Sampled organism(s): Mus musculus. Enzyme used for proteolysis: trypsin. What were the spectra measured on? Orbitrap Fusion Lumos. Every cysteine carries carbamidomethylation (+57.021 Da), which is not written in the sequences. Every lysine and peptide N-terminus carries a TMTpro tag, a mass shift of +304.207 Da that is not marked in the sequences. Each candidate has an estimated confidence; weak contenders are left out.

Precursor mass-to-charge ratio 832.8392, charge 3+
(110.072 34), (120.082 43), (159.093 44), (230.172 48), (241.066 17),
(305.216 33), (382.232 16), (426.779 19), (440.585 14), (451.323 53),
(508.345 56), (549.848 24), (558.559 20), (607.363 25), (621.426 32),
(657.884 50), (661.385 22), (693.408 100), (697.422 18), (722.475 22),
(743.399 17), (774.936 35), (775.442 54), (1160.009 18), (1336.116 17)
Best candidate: KDFVSEAYLITLGK
Conf.: about even
Next best: KDFVSEAYLLTLGK (about even)
The I/L forms fit the peaks equally well.
Neutral mass: 2495.496 Da
Annotated peaks (top candidate):
(110.072 34) "?", (120.082 43) "immonium F", (159.093 44) "?", (230.172 48) "?", (241.066 17) "?",
(305.216 33) "whole tag", (382.232 16) "?", (426.779 19) "b2^2", (440.585 14) "?", (451.323 53) "y1",
(508.345 56) "y2", (549.848 24) "b4^2", (558.559 20) "?", (607.363 25) "?", (621.426 32) "y3",
(657.884 50) "b6^2", (661.385 22) "?", (693.408 100) "b7^2", (697.422 18) "?", (722.475 22) "y4",
(743.399 17) "?", (774.936 35) "b8^2", (775.442 54) "b8^2 13C", (1160.009 18) "?", (1336.116 17) "?"